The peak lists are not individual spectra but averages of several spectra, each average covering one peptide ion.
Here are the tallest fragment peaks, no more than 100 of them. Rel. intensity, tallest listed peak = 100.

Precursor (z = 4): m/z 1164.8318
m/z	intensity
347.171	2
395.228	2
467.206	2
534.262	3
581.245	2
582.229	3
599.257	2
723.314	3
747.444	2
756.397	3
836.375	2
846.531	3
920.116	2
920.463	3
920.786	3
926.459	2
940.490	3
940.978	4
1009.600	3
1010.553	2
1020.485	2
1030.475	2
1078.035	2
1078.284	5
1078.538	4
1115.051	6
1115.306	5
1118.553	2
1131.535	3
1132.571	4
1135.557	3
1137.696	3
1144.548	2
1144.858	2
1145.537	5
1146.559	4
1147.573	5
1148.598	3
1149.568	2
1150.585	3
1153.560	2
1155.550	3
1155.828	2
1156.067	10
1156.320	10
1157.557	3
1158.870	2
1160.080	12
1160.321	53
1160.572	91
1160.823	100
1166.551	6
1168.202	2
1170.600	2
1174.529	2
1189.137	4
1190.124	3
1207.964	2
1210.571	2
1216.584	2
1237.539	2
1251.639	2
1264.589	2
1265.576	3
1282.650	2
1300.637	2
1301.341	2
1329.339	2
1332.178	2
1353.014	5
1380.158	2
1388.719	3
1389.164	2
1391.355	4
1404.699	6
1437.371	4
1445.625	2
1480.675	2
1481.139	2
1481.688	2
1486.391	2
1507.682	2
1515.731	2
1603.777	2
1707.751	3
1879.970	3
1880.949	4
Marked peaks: y6 (747.444), y7 +V (846.531), y8 +Y (1009.600), y9 +K (1137.696), y16 (1880.949), y16 2+ (940.978), y22 2+ (1282.650), y23 2+ +V (1332.178), y31 3+ (1207.964), y32 3+ +M (1251.639), y33 3+ +F (1300.637), y37 3+ (1437.371), y37 4+ (1078.284), y38 3+ +F (1486.391), y38 4+ (1115.051), b3 +QAF (347.171), b5 +HD (599.257), b24 2+ (1388.719), b30 3+ (1135.557), b32 3+ +DK (1216.584), y26-NH3 2+ (1515.731), b4-NH3 (467.206), b5-H2O (581.245), b5-NH3 (582.229), b10-NH3 (1131.535), b24-NH3 2+ (1380.158), p-H2O 4+ (1160.321), p-NH3 4+ (1160.572), y37 4+ isotope (1078.538), y38 4+ isotope (1115.306), p-NH3 4+ isotope (1160.823)
ID: QAFHDASFMLRPAHQQQVADILRDPEASEN[Deamidated]DKYVALQFLR (0.90)
Calculated monoisotopic mass: 4655.2979 Da
Matched intensity: 64%
Protein: Fumarate hydratase class I, aerobic (fumA, P0AC33)
Protein's organism: Escherichia coli

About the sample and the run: Sample origin: Escherichia coli. Precursors were fragmented using HCD.